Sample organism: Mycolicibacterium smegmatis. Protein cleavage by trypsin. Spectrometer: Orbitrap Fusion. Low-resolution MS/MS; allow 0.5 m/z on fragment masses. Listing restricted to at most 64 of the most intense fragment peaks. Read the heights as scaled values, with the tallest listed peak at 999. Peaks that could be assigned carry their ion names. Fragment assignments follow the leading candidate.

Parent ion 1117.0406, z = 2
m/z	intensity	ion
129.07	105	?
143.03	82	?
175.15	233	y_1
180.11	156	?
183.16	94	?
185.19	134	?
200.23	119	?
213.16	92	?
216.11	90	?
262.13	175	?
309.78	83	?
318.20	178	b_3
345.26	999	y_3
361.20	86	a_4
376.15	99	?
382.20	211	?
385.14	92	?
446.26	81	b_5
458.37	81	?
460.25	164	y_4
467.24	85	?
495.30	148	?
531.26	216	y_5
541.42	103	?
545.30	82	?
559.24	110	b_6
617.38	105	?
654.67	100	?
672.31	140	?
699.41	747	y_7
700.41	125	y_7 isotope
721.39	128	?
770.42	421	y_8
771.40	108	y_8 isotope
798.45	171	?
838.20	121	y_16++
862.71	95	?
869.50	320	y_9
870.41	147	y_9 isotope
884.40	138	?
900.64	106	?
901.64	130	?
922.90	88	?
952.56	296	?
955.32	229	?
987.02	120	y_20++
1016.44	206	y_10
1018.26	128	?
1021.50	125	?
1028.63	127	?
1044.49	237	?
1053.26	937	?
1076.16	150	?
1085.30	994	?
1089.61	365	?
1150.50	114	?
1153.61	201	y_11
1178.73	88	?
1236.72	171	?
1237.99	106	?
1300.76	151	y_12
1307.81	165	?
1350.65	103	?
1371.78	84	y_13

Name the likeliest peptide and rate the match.
LM(+15.99)GAGITSDAFHM(+15.99)VAPAADGLR, 99%

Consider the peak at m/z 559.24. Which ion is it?
The peak at m/z 559.24 is b_6: the first 6 residues (LMGAGI), charge 1+.

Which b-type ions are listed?
b3, b5 and b6.

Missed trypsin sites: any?
No, none.

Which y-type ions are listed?
y1, y3, y4, y5, y7, y8, y9, y10, y11, y12, y13, y16 and y20.